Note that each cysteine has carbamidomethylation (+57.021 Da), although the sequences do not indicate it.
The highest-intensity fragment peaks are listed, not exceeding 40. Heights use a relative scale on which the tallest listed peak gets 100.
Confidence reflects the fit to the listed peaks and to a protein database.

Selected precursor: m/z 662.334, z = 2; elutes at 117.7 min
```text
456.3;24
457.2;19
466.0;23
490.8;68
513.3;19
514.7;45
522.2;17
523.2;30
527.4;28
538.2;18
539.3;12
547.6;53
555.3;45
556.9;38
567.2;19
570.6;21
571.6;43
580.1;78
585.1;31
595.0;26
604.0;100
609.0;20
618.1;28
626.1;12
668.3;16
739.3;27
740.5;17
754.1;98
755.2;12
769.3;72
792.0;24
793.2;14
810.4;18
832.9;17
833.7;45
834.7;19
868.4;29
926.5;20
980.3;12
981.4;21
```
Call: DNILVLAACYTA - secure, 99%
Monoisotopic mass: 1322.6540 Da; Explained intensity: 25%; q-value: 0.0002; Source protein: Glutamine synthetase (gln1, Q09179); Residues: 94-105; Observed mass: 1322.653 Da; Stretches of unproven order: D1-I3, C9-A12
Marked peaks:
456.3  b(4)
538.2  b(5)-NH3
555.3  b(5)
567.2  y(5)-H2O
585.1  y(5)
668.3  b(6)
739.3  b(7)
769.3  y(7)
810.4  b(8)
868.4  y(8)
981.4  y(9)

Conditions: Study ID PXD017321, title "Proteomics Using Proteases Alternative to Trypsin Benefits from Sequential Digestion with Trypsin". Taxonomy: Schizosaccharomyces pombe OY26. Conditions of this sample: strain: oy26; material: whole cell lysate; extract: in-gel digest with AspN. The digesting enzyme was Asp-N. These are CID spectra acquired on LTQ Orbitrap Elite. The fragment scans are low resolution (about ±0.5 m/z).